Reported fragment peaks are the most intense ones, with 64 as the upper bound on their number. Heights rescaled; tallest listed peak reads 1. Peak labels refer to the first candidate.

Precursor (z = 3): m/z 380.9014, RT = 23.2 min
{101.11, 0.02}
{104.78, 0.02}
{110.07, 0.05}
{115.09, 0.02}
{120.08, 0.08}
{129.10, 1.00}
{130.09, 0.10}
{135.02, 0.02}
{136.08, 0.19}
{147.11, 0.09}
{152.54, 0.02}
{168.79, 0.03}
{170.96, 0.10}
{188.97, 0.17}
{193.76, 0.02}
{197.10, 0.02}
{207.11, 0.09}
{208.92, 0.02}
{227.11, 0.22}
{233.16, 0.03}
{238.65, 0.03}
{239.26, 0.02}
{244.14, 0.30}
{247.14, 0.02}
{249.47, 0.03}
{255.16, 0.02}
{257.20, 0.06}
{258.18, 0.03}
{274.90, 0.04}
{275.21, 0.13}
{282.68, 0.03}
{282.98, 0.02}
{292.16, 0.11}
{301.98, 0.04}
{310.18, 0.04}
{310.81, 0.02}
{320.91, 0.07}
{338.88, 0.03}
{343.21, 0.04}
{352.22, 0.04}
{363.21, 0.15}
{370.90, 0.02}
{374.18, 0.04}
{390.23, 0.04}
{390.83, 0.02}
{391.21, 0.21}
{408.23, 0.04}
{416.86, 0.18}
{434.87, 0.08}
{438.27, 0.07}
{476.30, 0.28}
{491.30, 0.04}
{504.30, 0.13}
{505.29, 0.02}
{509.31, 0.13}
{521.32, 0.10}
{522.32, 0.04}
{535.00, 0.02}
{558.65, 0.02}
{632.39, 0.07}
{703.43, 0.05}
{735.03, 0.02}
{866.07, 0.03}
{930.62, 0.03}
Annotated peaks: y1 +K 147.11; y2 +K 275.21; y3 +Y 438.27; y4 +A 509.31; y4++ 255.16; b2 +SR 244.14; b3 +F 391.21; b4 +I 504.30; b5 +K 632.39; b6 +A 703.43; b6++ 352.22; y1-H2O 129.10; y1-NH3 130.09; y2-H2O 257.20; y2-NH3 258.18; y4-H2O 491.30; b2-NH3 227.11; b3-NH3 374.18; b6-H2O++ 343.21; a3 363.21; a4 476.30; imm(K) 101.11; imm(F) 120.08; imm(Y) 136.08
Peptide call: SRFIKAYKK [firm, 99%]
Mods: none
Theoretical neutral mass: 1139.6815 Da
Matched intensity: 66%
Backbone bonds with an ion: 7 of 8
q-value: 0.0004
Protein match: Formin-like protein 1 (FMNL1, O95466)
Measured neutral mass: 1139.682 Da

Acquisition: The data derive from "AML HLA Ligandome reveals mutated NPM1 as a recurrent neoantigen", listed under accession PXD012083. The sample was obtained from Homo sapiens. The study profiles HLA class I and class II (HLA-DR) ligandomes of primary acute myeloid leukemia tumor samples and two AML cell lines to look for endogenous neoantigens from recurrent shared mutations such as NPM1. Thirteen patient PBMC samples were each measured three times with complementary acquisition methods on an Orbitrap Elite, and the cell lines were measured on a Fusion Lumos. Conditions of this sample: material: peripheral blood mononuclear cells; clinical group: acute myeloid leukemia; extract: HLA-bound peptides (immunoprecipitation). The spectra come from peptides that were not subjected to protease digestion. The data were collected using HCD fragmentation.